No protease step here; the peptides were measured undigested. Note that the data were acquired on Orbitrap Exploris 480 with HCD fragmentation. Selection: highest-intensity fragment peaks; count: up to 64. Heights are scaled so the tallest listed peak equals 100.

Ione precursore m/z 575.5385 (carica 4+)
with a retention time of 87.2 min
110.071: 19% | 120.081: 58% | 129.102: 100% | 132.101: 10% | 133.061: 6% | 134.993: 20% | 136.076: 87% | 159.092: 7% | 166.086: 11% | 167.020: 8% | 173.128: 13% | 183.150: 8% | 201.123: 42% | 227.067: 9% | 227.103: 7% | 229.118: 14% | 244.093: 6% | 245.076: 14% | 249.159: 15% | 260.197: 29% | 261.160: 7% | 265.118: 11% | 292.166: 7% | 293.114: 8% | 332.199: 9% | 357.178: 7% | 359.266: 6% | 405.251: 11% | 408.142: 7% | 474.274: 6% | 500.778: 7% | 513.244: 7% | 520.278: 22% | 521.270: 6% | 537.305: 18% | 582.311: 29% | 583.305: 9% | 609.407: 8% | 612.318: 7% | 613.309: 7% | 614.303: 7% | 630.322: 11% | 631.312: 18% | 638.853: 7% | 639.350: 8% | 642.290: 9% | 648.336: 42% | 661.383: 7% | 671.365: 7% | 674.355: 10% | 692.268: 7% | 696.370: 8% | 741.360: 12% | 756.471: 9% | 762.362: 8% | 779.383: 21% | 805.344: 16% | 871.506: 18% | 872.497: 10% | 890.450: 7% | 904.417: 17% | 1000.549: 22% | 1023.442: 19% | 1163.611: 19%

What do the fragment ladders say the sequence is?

The neutral mass of the precursor (m/z 575.5385, 4+) is 2298.125 Da.

For the y series, read from the C-terminus and start from water plus a proton (19.018):
y1 132.101: +113.083 = L/I
y2 260.197: +128.096 = K
y3 359.266: +99.069 = V
y5 609.407: +250.141 = a gap consistent with H + L/I
y6 756.471: +147.064 = F
y7 871.506: +115.035 = D
y8 1000.549: +129.043 = E
y9 1163.611: +163.062 = Y
Last y ion to whole peptide (MH+): 1135.52 = an unassigned stretch

b ions read from the N-terminal end; the starting point is a proton (1.007):
b2 292.166: +291.159 = a gap consistent with K + Y
b3 405.251: +113.085 = L/I
b4 520.278: +115.027 = D
b5 648.336: +128.058 = Q
b6 779.383: +131.047 = M
b8 1023.442: +244.059 = a gap consistent with D + E

Joining the ladders at b 1023.442 and y 1163.611: 113.09 = L/I

Partial sequence: (291.159 Da)LDQM(244.059 Da)LYEDF(250.141 Da)VKL. Each L may be isoleucine.

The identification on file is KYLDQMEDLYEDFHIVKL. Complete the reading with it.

291.159 = KY (calculated 291.158)
244.059 = ED (calculated 244.070)
250.141 = HI (calculated 250.143)
The peptide's calculated mass is 2298.124 Da.

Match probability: 0.99
Peaks accounted for: y1 +L at 132.101, y2 +K at 260.197, y3 +V at 359.266, y5 +HI at 609.407, y6 +F at 756.471, y7 +D at 871.506, y8 +E at 1000.549, y8(2+) at 500.778, y9 +Y at 1163.611, y9(2+) at 582.311, y10(2+) +L at 638.853, y11(2+) +D at 696.370, b2 +KY at 292.166, b3 +L at 405.251, b4 +D at 520.278, b5 +Q at 648.336, b6 +M at 779.383, b8 +ED at 1023.442, b5-18 at 630.322, b5-17 at 631.312, internal-LD-28 at 201.123, internal-ED-18 at 227.067, internal-LD at 229.118, internal-DQ at 244.093, internal-ED at 245.076, internal-YE-28 at 265.118, internal-YE at 293.114, internal-LDQ at 357.178, internal-YED at 408.142, internal-DFHI at 513.244, imm H at 110.071, imm F at 120.081, imm Y at 136.076, y10(2+) 13C at 639.350